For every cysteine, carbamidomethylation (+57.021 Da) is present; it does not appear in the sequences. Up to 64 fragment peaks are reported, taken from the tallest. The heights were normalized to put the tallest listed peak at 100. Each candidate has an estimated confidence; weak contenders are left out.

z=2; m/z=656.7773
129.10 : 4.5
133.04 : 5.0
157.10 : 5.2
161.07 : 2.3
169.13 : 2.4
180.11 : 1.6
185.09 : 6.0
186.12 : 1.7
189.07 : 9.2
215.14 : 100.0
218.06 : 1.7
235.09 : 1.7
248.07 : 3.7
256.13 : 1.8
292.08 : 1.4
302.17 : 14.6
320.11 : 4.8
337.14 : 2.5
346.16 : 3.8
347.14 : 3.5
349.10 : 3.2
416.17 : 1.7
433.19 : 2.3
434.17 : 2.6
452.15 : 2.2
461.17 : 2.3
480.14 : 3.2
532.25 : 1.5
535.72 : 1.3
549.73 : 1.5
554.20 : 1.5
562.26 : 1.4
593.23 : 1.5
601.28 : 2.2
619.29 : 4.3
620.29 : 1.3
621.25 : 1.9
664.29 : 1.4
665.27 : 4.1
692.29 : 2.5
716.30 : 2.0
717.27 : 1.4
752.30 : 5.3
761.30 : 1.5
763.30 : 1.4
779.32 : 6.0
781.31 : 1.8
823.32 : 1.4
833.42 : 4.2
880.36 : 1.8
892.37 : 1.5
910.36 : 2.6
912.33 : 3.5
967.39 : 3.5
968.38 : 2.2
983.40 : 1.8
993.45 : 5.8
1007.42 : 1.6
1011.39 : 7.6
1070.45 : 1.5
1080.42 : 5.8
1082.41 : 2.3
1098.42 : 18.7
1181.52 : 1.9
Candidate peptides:
* MGMCGKSCVSPV, 0.99
Mass error: -3.3 ppm; Explained intensity: 72%; Bonds covered: 9 of 11; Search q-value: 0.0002; Source protein: Antileukoproteinase (SLPI, P03973); Location: 119-130; Observed mass: 1311.540 Da
Marked peaks:
215.14	y2
1098.42	b10
302.17	y3
189.07	b2
1011.39	b9
185.09	internal-SP
1080.42	b10-H2O
993.45	y9
752.30	b7
320.11	b3
833.42	y8
665.27	b6
346.16	internal-CGK
248.07	internal-SC
912.33	b8
347.14	internal-SCV
480.14	b4
349.10	internal-GMC
434.17	internal-SCVS
433.19	internal-CGKS
161.07	a2
452.15	a4
1181.52	y11
983.40	a9
218.06	internal-CG
186.12	internal-GK

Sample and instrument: Species of origin: Homo sapiens. Endogenous (native) tear fluid peptides were profiled to characterise circulating O-glycopeptides and how O-glycan proximity affects proteolytic cleavage. Tear fluid from two individual donors and one pooled sample was analysed label-free without enzymatic digestion. Conditions of this sample: material: tear fluid; extract: endogenous peptides (10 kDa filtrate). Undigested sample; no protease applied. Peptides were fragmented with HCD and the spectra were recorded on Orbitrap Eclipse.